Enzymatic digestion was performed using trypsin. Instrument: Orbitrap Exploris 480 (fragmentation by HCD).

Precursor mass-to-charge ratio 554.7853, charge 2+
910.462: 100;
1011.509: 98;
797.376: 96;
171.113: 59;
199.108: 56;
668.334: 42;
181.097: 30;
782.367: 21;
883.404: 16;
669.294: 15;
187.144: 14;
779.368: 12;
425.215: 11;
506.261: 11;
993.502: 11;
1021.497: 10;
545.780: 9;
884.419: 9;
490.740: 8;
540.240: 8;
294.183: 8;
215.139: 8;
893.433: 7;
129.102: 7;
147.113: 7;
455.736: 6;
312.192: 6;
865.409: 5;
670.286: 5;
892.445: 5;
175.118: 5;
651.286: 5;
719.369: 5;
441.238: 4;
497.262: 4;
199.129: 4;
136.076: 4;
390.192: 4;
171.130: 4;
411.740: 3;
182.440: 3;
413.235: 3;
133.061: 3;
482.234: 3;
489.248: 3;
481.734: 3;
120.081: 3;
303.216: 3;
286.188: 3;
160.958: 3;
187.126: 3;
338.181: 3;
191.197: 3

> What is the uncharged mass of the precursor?
Result 1107.556 Da; calc: (m/z − 1.00728) × 2.

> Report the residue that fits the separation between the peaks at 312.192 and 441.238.
The spacing comes out at 129.046. That corresponds to glutamate (E), residue mass 129.043.

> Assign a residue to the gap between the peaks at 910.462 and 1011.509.
gap=101.047; residue=threonine (T); residue mass=101.048

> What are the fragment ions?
{"147.113": "y1 +K", "303.216": "y2 +R", "668.334": "y5 +DSY", "797.376": "y6 +E", "910.462": "y7 +I", "455.736": "y7 2+", "1011.509": "y8 +T", "506.261": "y8 2+", "199.108": "b2 +PT", "312.192": "b3 +I", "441.238": "b4 +E", "481.734": "b8 2+", "129.102": "y1-H2O", "286.188": "y2-NH3", "779.368": "y6-H2O", "390.192": "y6-H2O 2+", "892.445": "y7-H2O", "893.433": "y7-NH3", "993.502": "y8-H2O", "497.262": "y8-H2O 2+", "181.097": "b2-H2O", "294.183": "b3-H2O", "171.113": "a2", "545.780": "p-H2O 2+", "187.144": "internal TI-CO", "215.139": "internal TI", "136.076": "immonium Y", "482.234": "b8 2+ iso1"}

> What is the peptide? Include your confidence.
PTIEDSYRK, probability 99%

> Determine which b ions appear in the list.
b2, b3, b4 and b8.